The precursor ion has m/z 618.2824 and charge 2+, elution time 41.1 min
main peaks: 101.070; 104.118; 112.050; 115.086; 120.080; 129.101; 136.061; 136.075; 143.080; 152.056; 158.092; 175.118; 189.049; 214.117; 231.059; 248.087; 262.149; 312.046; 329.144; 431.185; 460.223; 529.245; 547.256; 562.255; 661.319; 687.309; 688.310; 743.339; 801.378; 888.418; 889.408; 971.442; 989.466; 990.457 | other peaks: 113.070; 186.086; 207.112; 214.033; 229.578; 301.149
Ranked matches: {"AAADIM(ox)ATQVND": "90%"}
PTMs: oxidation on M6; Molecular formula: C49H82N14O21S; Calculated monoisotopic mass: 1234.5500 Da
Explained peaks:
- a2, 115.086
- y2, 248.087
- b2, 143.080
- y2-NH3, 231.059
- b3, 214.117
- b9, 889.408
- b4, 329.144
- b8-H2O, 743.339
- imm(Q), 101.070
- b10-NH3, 971.442
- a4, 301.149

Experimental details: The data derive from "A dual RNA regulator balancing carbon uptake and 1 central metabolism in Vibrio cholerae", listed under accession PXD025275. Sample source (organism): Vibrio cholerae O1 biovar El Tor str. N16961. Sample details: material: cell lysate immunoprecipitate; genotype: wild type with SPA-tagged vcdP over-expression plasmid; treatment: anti-FLAG pull-down; medium: LB; time: mid-log phase. Peptides were generated by digestion with trypsin. Instrument = Q Exactive Plus; fragmentation = HCD.